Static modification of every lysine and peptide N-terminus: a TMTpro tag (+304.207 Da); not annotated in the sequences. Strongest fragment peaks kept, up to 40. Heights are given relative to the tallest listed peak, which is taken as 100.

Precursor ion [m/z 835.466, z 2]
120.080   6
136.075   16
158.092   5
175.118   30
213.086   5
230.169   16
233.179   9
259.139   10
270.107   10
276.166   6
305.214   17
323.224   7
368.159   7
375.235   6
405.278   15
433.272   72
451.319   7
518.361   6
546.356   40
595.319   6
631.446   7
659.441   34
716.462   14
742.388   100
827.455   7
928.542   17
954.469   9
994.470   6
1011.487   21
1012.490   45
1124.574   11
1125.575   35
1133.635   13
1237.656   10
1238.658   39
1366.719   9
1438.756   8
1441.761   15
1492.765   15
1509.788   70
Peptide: QLLGPDFGYVTR
Estimated confidence: 0.99
Lower-ranked matches: nothing close
Modifications: only the fixed ones; Share of listed intensity explained: 62%; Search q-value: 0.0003; Organism: Mus musculus; Residues whose order the peaks leave open: P5-D6, G8-Y9
Assigned peaks:
ion	m/z
y1	175.118
y2	276.166
y3	375.235
y5	595.319
y6	742.388
y8	954.469
y9	1011.487
y10	1124.574
y11	1237.656
b1	433.272
b2	546.356
b3	659.441
b4	716.462
b6	928.542
y1-17	158.092
y2-17	259.139
y9-17	994.470
a1	405.278
a2	518.361
a3	631.446
int PD	213.086
int GPD	270.107
int FGY	368.159
F immonium	120.080
Y immonium	136.075
intact tag	305.214

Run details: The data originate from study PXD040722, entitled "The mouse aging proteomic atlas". Material from Mus musculus was analysed. Conditions of this sample: strain: C57BL/6J; genotype: wild type; mixed in run: ages 6, 15, 24 and 30 months. Proteolysis: trypsin. The instrument was Orbitrap Fusion Lumos.